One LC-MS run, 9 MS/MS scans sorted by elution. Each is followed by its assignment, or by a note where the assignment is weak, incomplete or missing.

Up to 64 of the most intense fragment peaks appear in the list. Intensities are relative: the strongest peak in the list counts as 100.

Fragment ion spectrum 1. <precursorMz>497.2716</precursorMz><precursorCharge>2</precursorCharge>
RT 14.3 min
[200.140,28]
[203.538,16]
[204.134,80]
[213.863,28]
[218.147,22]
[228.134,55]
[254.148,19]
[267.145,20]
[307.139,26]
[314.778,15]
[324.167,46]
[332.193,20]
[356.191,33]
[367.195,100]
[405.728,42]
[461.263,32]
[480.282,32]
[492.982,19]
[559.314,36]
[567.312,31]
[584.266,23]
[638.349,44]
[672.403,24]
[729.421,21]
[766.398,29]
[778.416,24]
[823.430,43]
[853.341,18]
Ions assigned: y(2) +GK 204.134, y(3) +Y 367.195, y(4) +L 480.282, y(5) +S 567.312, y(6) +A 638.349, y(7) +Q 766.398, y(8) +G 823.430, b(2) +K[Acetyl]G 228.134, b(3) +Q 356.191, a(2) 200.140
Proposed sequence: K[Acetyl]GQASLYGK
Confidence: almost certain

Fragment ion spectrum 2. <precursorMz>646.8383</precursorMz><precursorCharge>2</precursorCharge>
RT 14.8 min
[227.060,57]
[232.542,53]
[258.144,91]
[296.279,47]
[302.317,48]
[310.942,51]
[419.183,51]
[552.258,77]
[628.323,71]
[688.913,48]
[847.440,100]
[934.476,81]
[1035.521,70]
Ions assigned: y(6) 552.258, y(9) +PVV 847.440, y(10) +S 934.476, y(11) +T 1035.521, b(2) +SK[Acetyl] 258.144
Proposed sequence: SK[Acetyl]TSPVVSGSSSK
Confidence: highly likely

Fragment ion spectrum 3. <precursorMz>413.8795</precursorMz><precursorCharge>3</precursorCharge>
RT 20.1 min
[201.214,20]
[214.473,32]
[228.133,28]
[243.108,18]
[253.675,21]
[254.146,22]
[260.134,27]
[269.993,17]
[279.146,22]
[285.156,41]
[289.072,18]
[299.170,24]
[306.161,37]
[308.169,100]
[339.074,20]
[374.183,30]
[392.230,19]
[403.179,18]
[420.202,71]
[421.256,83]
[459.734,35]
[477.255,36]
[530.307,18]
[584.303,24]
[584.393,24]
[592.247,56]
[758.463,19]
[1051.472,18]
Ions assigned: y(2) +MR 306.161, y(3) +N 420.202, y(5) +GD 592.247, b(2) +K[Acetyl]H 308.169, b(3) +L 421.256, y(3)-NH3 403.179, internal-LN 228.133, internal-LNG 285.156
Proposed sequence: K[Acetyl]HLLNGDNMR
Confidence: more likely than not

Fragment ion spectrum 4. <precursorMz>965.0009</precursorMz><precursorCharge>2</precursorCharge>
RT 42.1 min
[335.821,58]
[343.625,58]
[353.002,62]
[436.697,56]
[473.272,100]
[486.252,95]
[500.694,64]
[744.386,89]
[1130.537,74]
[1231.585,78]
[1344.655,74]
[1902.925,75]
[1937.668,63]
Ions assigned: y(5) 473.272, y(8) +PSS 744.386, y(12) 1130.537, y(13) +T 1231.585, y(14) +L 1344.655, b(4) 486.252
Proposed sequence: VTDK[Acetyl]VLTANSNPSSPSAAK
Confidence: highly likely

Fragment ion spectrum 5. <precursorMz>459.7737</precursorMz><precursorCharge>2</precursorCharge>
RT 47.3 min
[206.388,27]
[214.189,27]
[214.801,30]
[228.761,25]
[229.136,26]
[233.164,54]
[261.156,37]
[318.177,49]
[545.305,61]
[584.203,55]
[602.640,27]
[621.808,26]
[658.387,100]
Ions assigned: y(4) 318.177, y(6) +GK[Acetyl] 545.305, b(2) +FL 261.156, b(6) 658.387, a(2) 233.164
Proposed sequence: FLIGK[Acetyl]GGGK
Confidence: more likely than not

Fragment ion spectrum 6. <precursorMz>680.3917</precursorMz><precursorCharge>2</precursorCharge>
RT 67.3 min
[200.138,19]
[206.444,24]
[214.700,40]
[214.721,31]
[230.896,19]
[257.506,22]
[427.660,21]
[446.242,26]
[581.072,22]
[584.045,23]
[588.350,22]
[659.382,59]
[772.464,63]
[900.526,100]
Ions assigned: none
Proposed sequence: none found

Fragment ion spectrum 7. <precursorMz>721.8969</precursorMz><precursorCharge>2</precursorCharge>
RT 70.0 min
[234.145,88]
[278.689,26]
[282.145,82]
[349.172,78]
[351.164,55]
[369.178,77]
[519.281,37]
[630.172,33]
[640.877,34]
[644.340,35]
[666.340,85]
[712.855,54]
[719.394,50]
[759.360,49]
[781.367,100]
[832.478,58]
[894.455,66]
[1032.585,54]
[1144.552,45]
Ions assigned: y(3) +SDK 349.172, y(4) +K[Acetyl] 519.281, y(6) +SL 719.394, y(7) +I 832.478, y(9) +SI 1032.585
Proposed sequence: AGPNASIISLK[Acetyl]SDK
Confidence: highly likely

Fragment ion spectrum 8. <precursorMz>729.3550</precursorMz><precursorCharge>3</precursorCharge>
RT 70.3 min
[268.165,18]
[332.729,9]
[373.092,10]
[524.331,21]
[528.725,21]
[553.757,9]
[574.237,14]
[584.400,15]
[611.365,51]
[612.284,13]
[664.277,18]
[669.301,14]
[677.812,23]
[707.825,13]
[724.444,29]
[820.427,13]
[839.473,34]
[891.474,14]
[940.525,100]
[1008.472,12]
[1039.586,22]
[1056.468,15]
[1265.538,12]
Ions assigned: y(4) 524.331, y(5) +S 611.365, y(6) +I 724.444, y(7) +D 839.473, y(8) +T 940.525, y(9) +V 1039.586, y(19)++ 1008.472, b(2) +K[Acetyl]P 268.165, b(11)++ 574.237
Proposed sequence: K[Acetyl]PTDGASSSNC[Carbamidomethyl]VTDISHLVR
Confidence: about even
Other candidates: [Acetyl]-KPTDGASSSNC[Carbamidomethyl]VTDISHLVR - less likely
Too few site-determining ions to place the modification firmly.

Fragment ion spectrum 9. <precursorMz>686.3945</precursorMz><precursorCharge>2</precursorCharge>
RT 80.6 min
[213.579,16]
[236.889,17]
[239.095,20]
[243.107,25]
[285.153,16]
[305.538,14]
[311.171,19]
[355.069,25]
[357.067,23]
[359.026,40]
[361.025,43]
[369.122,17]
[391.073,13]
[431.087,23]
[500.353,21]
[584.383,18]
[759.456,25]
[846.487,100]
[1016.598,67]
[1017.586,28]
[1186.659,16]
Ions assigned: y(4) 500.353, y(6) +C[Carbamidomethyl]V 759.456, y(7) +S 846.487, y(8) +K[Acetyl] 1016.598, b(3) +ANG 243.107
Proposed sequence: ANGLK[Acetyl]SC[Carbamidomethyl]VIVIR
Confidence: about even
Other candidates: ANGLK[Acetyl]SC[Carbamidomethyl]VIVLR - less likely
Mass alone cannot separate the I and L versions.

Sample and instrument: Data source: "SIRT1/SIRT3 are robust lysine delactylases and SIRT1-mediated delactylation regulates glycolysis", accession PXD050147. The sample under study is from Homo sapiens. The study asks whether the sirtuins SIRT1 and SIRT3 remove lysine lactylation (Kla) and which proteins they target. Proteins from wild-type, SIRT1 knockout and SIRT3 knockout HepG2 cells were digested, and lactylated or acetylated peptides were enriched with pan-specific antibodies and quantified. Sample conditions: strain: HepG2; material: cells; health: hepatoblastoma; genotype: wild type; extract: lysine acetylation peptide enrichment (pan anti-Kac). Proteolytic enzyme: trypsin. Fragment spectra were generated by HCD and measured on Q Exactive HF.